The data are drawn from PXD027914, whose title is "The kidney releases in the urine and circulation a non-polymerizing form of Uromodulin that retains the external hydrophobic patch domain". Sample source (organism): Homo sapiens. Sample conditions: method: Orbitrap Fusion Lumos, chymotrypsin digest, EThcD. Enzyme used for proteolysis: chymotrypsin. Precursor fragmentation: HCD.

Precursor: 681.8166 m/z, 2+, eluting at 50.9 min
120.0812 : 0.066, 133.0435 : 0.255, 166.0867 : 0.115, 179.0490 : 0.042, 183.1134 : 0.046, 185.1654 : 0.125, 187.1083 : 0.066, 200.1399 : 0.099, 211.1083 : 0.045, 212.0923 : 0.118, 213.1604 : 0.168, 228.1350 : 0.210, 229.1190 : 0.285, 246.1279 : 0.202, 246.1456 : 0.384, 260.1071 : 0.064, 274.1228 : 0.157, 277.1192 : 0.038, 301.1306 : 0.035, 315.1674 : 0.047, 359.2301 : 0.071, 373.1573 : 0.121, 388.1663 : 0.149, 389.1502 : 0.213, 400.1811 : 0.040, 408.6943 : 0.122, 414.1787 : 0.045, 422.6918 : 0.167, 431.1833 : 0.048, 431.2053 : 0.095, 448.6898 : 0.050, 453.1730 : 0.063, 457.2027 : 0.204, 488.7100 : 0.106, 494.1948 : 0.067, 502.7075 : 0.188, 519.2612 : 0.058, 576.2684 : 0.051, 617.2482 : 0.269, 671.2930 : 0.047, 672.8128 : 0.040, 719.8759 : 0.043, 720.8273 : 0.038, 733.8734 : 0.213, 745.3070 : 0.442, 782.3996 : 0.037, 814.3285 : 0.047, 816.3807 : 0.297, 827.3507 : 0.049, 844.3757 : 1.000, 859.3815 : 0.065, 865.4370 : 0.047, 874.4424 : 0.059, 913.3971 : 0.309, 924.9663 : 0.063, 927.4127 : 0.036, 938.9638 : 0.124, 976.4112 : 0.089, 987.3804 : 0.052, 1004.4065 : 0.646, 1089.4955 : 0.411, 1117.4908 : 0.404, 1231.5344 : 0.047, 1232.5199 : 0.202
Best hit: NC[Carbamidomethyl]RADQVC[Carbamidomethyl]INL (almost certain, 99%)
Mods: carbamidomethylation on C2 and carbamidomethylation on C8
Chemical formula: C53H91N19O19S2
Measured neutral mass: 1361.619 Da
Peptide ends: one end was not made by the enzyme
Order not fixed by the main ion series: N1-R3, A4-D5
Explained peaks: b7 844.3757 | b8 1004.4065 | b6 745.3070 | a9 1089.4955 | b9 1117.4908 | y2 246.1456 | a7 816.3807 | y2-NH3 229.1190 | b5 617.2482 | imm C(cam) 133.0435 | y2-H2O 228.1350 | internal C[Carbamidomethyl]I-CO 246.1279 | b8++ 502.7075 | b7++ 422.6918 | internal C[Carbamidomethyl]I 274.1228 | internal QVC[Carbamidomethyl] 388.1663 | b6++ 373.1573 | a8 976.4112 | y3 359.2301 | b8-NH3++ 494.1948 | internal VC[Carbamidomethyl] 260.1071 | y4 519.2612 | b8-NH3 987.3804 | b7-NH3 827.3507 | b3 431.1833 | b10 1231.5344 | b7-NH3++ 414.1787 | precursor-H2O++ 672.8128